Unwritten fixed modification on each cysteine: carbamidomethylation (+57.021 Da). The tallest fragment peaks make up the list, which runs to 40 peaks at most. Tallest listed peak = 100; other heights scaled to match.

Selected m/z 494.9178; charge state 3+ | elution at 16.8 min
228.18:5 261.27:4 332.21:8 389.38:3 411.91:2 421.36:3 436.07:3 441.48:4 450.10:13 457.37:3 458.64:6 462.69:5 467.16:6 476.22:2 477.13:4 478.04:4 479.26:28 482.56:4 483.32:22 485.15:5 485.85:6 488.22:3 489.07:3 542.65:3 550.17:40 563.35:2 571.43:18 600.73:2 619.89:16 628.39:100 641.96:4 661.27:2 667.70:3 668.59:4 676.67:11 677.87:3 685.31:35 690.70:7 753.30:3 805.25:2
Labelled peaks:
261.27 → y3
332.21 → y4
479.26 → y5
550.17 → y6
421.36 → y8^2
571.43 → y11^2
628.39 → y12^2
685.31 → y13^2
228.18 → b2
805.25 → b7
676.67 → y13-H2O^2 or y13-NH3^2
Putative peptide: LNNGKDYQAFAGGK
Reliability: almost certain
Modifications: none
Formula: C65H99N19O21
Explained intensity: 63%
Backbone bonds with an ion: 9 of 13
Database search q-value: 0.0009
Protein: Maltodextrin-binding protein (mdxE, F9USY7)
Location: 288-301

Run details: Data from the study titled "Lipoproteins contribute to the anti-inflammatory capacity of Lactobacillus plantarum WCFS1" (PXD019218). Sample: Lactiplantibacillus plantarum WCFS1. Lactobacillus plantarum WCFS1 wild type and its lgt (prolipoprotein diacylglyceryl transferase) deletion mutant were compared by proteomics of culture supernatant proteins. The aim was to see how loss of lipoprotein acylation changes the secreted proteins, including release of lipoproteins. Recorded for this sample: strain: WCFS1; material: culture supernatant proteins; medium: chemically defined medium; extract: TCA precipitation, SDS-PAGE gel slices; genotype: lgt deletion mutant; fraction: gel slice 5. Digestion of the proteins employed trypsin. Fragmentation was carried out by CID, with LTQ Orbitrap as the instrument. Fragment m/z values are accurate only to about 0.5.